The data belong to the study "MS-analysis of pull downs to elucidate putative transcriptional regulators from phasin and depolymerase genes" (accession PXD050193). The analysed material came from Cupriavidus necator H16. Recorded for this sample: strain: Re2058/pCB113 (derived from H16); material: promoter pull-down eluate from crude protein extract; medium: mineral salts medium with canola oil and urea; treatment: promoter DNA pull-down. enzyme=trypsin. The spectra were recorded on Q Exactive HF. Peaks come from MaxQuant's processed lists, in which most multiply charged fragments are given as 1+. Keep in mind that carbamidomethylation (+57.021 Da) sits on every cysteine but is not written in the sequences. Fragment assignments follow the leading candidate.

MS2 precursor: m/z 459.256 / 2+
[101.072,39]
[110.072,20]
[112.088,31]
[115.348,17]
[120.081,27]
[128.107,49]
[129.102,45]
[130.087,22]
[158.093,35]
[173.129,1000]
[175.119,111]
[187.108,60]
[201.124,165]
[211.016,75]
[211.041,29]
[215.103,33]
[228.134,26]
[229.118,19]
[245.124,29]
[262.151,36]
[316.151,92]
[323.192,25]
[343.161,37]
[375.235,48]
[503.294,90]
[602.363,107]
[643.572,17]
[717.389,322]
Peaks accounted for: a2 = 173.129, y6 = 717.389, b2 = 201.124, y1 = 175.119, y5 = 602.363, b3 = 316.151, y4 = 503.294, int(DV-CO) = 187.108, y3 = 375.235, imm(Q) = 101.072, int(DVQ) = 343.161, y2 = 262.151, y1-NH3 = 158.093, int(DV) = 215.103, imm(R-NH3) = 112.088, y2-NH3 = 245.124, int(VQ) = 228.134, int(LD) = 229.118
Interpretation: SLDVQISR
Match confidence: secure
Mods: none
Formula: C38H68N12O14
Intensity explained: 87%
Cleavages seen: 6 of 7
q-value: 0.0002
Residues the ladder does not order: S1-L2